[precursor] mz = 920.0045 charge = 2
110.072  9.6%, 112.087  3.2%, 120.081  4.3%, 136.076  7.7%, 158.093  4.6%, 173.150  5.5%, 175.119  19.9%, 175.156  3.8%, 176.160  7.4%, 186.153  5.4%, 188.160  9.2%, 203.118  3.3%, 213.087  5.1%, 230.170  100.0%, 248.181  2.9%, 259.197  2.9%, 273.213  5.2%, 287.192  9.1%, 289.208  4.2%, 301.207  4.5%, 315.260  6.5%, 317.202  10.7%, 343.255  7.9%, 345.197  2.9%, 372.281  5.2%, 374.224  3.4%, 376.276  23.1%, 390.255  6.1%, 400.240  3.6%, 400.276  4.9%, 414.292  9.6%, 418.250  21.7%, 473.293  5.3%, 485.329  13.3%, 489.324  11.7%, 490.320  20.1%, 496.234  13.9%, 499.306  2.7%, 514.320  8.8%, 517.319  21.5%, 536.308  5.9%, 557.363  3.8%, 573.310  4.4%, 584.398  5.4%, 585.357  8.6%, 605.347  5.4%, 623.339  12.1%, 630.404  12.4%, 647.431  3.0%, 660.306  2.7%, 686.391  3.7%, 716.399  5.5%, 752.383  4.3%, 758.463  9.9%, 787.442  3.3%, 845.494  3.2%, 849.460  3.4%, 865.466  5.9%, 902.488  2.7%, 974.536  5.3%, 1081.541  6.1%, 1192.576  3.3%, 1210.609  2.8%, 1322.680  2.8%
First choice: [+229.1629]-STVLQSELESC[+57.0215]K[+229.1629] 0.99
Modified residues: a TMT 6/10/11-plex tag on the N-terminus, carbamidomethylation on C11 and a TMT 6/10/11-plex tag on K12 | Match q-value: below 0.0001 | Residues the ladder does not order: none
Labelled peaks: 376.276: y1; 536.308: y2; 623.339: y3; 752.383: y4; 865.466: y5; 1081.541: y7; 1322.680: y9; 317.202: b1; 418.250: b2; 517.319: b3; 630.404: b4; 758.463: b5; 845.494: b6; 974.536: b7; 1192.576: y8-NH3; 400.240: b2-H2O; 499.306: b3-H2O; 289.208: a1; 390.255: a2; 489.324: a3; 230.170: cleaved tag

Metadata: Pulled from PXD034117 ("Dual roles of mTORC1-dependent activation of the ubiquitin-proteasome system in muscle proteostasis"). Sample source (organism): Mus musculus. Sample conditions: material: skeletal muscle. Enzymatic digestion was performed using trypsin. Recorded on Q Exactive HF.